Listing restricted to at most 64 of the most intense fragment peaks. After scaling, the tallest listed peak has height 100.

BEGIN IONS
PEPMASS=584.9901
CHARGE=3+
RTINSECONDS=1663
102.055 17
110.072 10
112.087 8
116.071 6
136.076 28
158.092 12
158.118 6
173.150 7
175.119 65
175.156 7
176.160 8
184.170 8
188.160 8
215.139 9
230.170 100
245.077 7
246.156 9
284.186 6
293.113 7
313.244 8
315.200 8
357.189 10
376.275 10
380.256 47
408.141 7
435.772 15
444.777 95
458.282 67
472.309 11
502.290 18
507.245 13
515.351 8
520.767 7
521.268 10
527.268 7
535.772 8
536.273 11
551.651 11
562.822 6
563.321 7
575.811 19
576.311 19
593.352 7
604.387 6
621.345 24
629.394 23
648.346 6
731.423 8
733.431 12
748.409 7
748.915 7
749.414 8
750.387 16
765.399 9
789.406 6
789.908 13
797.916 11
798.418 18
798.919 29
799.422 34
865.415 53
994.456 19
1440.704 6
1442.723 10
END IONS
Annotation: intact tag (230.170), y5++ (444.777), b1 (458.282), y1 (175.119), b4 (865.415), y4++ (380.256), imm(Y) (136.076), b2 (621.345), y3-NH3 (629.394), b5 (994.456), y6++ (502.290), imm(E) (102.055), b3 (750.387), y5-H2O++ (435.772), y1-NH3 (158.092), internal NK(+229.16) (472.309), imm(R-NH3) (112.087), y3-NH3++ (315.200), y2-NH3 (515.351), internal YED (408.141), internal YE (293.113), a2 (593.352), internal ED (245.077), y8++ (648.346)
Interpretation: (+229.16)-K(+100.02)YEDEINK(+229.16)R
ID confidence: 90%
Also possible: none close
Modifications: a TMT 6/10/11-plex tag on the N-terminus, succinylation on K1 and a TMT 6/10/11-plex tag on K8 | Molecular formula: C71[13C]8H127N17[15N]2O25 | Calculated monoisotopic mass: 1751.9460 Da | Share of listed intensity explained: 62% | Bonds covered: 6 of 8 | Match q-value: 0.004 | Observed mass: 1751.948 Da | Residues whose order the peaks leave open: I6-K8

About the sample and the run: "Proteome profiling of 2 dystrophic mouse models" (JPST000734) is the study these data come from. Sample: Mus musculus. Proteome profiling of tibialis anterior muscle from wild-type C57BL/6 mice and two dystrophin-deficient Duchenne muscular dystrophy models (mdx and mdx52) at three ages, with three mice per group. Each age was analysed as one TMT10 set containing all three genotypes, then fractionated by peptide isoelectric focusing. Sample conditions: strain: C57BL/6 background; material: tibialis anterior muscle; health: mixed: healthy and Duchenne muscular dystrophy models; multiplexed genotypes: wild type, mdx, mdx52 (3 mice each); fraction: IEF fraction 47. The peptides result from digestion with trypsin. Instrument = Q Exactive; fragmentation = HCD.